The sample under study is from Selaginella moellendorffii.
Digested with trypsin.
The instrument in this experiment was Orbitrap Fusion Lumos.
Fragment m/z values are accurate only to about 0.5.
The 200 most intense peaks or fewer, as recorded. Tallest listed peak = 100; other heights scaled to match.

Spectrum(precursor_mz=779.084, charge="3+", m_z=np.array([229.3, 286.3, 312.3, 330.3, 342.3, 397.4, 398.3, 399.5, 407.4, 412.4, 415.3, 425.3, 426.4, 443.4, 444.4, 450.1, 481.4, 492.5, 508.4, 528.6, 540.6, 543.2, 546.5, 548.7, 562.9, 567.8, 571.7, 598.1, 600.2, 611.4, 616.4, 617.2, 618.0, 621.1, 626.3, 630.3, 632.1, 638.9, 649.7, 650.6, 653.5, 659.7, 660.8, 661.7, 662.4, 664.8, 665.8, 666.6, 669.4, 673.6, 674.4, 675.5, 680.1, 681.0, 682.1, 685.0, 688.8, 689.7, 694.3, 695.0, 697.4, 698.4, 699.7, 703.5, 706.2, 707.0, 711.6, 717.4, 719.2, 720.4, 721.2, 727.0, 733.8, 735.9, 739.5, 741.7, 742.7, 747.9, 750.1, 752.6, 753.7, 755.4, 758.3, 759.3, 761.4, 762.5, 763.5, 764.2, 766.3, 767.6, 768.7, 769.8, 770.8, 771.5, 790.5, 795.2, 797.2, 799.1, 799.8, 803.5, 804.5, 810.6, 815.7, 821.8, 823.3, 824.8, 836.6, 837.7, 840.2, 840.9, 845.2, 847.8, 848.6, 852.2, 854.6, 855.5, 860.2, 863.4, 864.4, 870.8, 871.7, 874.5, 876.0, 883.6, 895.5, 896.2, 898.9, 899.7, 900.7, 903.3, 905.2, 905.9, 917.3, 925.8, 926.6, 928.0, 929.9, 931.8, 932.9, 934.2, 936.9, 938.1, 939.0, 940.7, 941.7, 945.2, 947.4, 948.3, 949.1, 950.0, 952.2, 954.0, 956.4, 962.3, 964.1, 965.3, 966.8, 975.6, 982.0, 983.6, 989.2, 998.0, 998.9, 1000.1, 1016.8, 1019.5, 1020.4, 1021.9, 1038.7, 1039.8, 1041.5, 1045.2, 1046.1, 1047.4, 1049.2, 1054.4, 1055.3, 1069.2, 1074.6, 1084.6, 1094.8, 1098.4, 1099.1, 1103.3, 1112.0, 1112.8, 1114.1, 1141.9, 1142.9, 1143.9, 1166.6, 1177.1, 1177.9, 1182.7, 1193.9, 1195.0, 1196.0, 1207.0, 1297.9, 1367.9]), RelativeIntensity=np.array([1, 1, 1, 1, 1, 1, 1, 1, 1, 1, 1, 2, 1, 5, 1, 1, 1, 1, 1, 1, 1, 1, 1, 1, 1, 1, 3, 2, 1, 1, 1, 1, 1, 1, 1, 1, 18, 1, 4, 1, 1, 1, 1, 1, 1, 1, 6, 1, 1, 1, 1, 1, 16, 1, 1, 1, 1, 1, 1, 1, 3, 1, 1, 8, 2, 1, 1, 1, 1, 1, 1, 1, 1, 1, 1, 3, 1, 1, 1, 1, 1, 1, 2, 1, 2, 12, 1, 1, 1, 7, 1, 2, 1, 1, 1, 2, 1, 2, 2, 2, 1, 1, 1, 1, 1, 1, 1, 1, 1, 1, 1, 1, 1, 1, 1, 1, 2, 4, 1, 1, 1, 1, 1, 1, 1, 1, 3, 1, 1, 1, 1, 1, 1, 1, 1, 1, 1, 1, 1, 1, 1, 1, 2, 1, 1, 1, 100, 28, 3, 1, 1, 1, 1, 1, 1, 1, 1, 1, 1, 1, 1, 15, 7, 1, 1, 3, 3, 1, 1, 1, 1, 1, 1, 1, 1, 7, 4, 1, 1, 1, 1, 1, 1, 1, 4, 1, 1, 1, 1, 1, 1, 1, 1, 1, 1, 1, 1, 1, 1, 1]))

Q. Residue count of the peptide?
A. 22 residues long.

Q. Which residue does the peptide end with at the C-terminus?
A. That is arginine (R).

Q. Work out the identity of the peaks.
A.
947.4	y18++
632.1	y18+++
998.0	y19++
1054.4	y20++
443.4	b4+
649.7	y12++
1112.0	y21++
863.4	y16++
898.9	y17++
571.7	y11++
598.1	b11++
425.3	b4-H2O+
860.2	b16++
706.2	y13++
444.4	b4+ M+1
426.4	b4-H2O+ M+1

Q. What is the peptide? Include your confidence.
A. IDLTPAQDALRPLQDAANSVAR (prob. 99%)